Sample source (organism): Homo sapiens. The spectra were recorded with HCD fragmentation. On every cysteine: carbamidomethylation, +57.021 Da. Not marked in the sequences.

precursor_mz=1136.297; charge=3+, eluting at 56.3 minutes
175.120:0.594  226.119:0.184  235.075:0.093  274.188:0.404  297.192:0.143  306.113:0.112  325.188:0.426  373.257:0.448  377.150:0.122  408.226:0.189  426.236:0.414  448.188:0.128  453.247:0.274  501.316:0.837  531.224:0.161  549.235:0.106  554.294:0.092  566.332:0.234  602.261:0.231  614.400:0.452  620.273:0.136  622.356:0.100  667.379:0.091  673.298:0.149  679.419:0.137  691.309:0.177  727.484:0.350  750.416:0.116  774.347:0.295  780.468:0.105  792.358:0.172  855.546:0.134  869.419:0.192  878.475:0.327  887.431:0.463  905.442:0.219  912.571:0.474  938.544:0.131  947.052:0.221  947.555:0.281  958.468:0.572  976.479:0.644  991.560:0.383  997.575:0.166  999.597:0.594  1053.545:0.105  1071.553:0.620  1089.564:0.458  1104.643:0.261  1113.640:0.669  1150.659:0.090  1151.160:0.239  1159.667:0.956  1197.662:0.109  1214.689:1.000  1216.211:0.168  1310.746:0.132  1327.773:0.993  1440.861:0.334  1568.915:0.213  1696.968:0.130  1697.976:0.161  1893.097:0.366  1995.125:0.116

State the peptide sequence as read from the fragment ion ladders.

The precursor is at m/z 1136.297, its charge is 3+, and its neutral mass is 3405.869 Da.

For the y series, read from the C-terminus and start from water plus a proton (19.018):
y1 175.120: +156.102 = R
y2 274.188: +99.068 = V
y3 373.257: +99.069 = V
y4 501.316: +128.059 = Q
y5 614.400: +113.084 = L/I
y6 727.484: +113.084 = L/I
y7 855.546: +128.062 = Q
y8 912.571: +57.025 = G
y9 999.597: +87.026 = S
y10 1113.640: +114.043 = N
y11 1214.689: +101.049 = T
y12 1327.773: +113.084 = L/I
y13 1440.861: +113.088 = L/I
y14 1568.915: +128.054 = Q
y15 1696.968: +128.053 = Q
y17 1893.097: +196.129 = tentatively P + V, order unknown
What is left from the last y ion to MH+: 1513.78 = a gap, left open

b ladder, read from the N-terminal end, beginning with a proton (1.007):
b2 235.075: +234.068 = tentatively M(+15.99) + S, order unknown
b3 306.113: +71.038 = A
b4 377.150: +71.037 = A
b5 448.188: +71.038 = A
b6 549.235: +101.047 = T
b7 620.273: +71.038 = A
b8 691.309: +71.036 = A
b9 792.358: +101.049 = T
b10 905.442: +113.084 = L/I
b11 976.479: +71.037 = A
b12 1089.564: +113.085 = L/I

b 1089.564 plus y 1893.097 differs from the neutral mass plus two protons by 425.22 = a gap, left open

Combined: {234.068}AAATAATLAL{425.22}{196.129}QQLLTNSGQLLQVVR. These steps give only the mass of each gap. Any L could be I.

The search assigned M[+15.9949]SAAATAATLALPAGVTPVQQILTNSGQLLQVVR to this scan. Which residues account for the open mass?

The gap of 234.068 is M[+15.9949]S, calculated 234.067.
The gap of 425.22 is PAGVT, calculated 425.227.
The gap of 196.129 is PV, calculated 196.121.
Total: 3405.865 Da calculated, 3405.869 Da from the precursor.

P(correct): 0.99
Fragment ions: y1 at 175.12, PAG internal at 226.12, b2 at 235.08, y2 at 274.19, b3 at 306.11, PVQ internal at 325.19, y3 at 373.26, b4 at 377.15, TPVQ internal at 426.24, b5 at 448.19, PVQQ internal at 453.25, y4 at 501.32, b6-18 at 531.22, b6 at 549.24, PVQQI internal at 566.33, b7-18 at 602.26, y5 at 614.40, b7 at 620.27, b8-18 at 673.30, PVQQIL internal at 679.42, b8 at 691.31, y6 at 727.48, b9-18 at 774.35, b9 at 792.36, y7 at 855.55, b10-18 at 887.43, b10 at 905.44, y8 at 912.57, y17-17^2+ at 938.54, y17^2+ at 947.05, y17^2+ iso1 at 947.56, b11-18 at 958.47, b11 at 976.48, y18^2+ at 997.58, y9 at 999.60, b12-18 at 1071.55, b12 at 1089.56, y10 at 1113.64, y22-18^2+ at 1150.66, y22-17^2+ at 1151.16, y22^2+ at 1159.67, y11-17 at 1197.66, y11 at 1214.69, y23^2+ at 1216.21, y12-17 at 1310.75, y12 at 1327.77, y13 at 1440.86, y14 at 1568.92, y15 at 1696.97, y15 iso1 at 1697.98, y17 at 1893.10